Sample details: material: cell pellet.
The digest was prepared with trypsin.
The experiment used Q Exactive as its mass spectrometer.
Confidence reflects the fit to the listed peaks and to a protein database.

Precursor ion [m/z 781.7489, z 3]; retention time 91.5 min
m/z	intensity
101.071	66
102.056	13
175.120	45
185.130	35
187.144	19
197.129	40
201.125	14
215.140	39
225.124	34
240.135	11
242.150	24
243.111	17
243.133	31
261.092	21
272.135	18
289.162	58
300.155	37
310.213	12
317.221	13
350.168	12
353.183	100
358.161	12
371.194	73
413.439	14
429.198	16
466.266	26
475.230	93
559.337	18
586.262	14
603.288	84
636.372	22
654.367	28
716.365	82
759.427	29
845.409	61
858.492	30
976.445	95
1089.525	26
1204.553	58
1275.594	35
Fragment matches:
mz,ion
175.120,y1
289.162,y2
475.230,y4
603.288,y5
716.365,y6
845.409,y7
976.445,y8
1089.525,y9
1204.553,y10
1275.594,y11
243.133,b2
371.194,b3
272.135,y2-NH3
586.262,y5-NH3
350.168,y6-NH3(2+)
225.124,b2-H2O
353.183,b3-H2O
466.266,b4-H2O
636.372,b6-H2O
102.056,a1
215.140,a2
185.130,AL internal
201.125,LS internal
242.150,LQ internal
261.092,ME internal
300.155,IAD internal
101.071,immonium Q
Top hit: ELQLVALSTIADLMELQGENR
Estimated confidence: 0.99
Formula: C100H171N27O35S | Precursor error: +4.1 ppm | Intensity explained: 82% | Bond coverage: 12 of 20 | Protein: Single-stranded-DNA-specific exonuclease RecJ (recJ, A0A0B7GSF0) | Residues: 357-377